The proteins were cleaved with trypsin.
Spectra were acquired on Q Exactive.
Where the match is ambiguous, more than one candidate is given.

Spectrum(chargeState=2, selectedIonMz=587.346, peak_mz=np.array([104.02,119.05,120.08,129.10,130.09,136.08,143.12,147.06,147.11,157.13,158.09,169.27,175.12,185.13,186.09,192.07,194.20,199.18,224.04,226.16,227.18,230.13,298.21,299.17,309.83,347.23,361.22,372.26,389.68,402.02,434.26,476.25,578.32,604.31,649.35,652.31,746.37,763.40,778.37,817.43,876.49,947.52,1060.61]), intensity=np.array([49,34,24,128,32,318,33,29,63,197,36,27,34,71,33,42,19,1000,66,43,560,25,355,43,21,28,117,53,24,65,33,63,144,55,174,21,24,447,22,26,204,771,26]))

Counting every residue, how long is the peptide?
Residue count: 12.

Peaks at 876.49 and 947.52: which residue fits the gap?
The spacing of 71.03 matches alanine (A), whose residue mass is 71.04.

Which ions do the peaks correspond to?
[(147.11, "y_1 +K"), (347.23, "y_3 +SL"), (434.26, "y_4 +S"), (578.32, "y_6 +GS"), (649.35, "y_7 +A"), (763.40, "y_8 +N"), (876.49, "y_9 +I"), (947.52, "y_10 +A"), (1060.61, "y_11 +I"), (227.18, "b_2 +II"), (298.21, "b_3 +A"), (129.10, "y_1-H2O"), (130.09, "y_1-NH3"), (746.37, "y_8-NH3"), (199.18, "a_2"), (157.13, "internal IA-CO"), (158.09, "internal NA-CO"), (185.13, "internal IA"), (186.09, "internal NA"), (299.17, "internal AIN")]

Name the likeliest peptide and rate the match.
{"IIAINAGSSSLK": "confident, 99%"}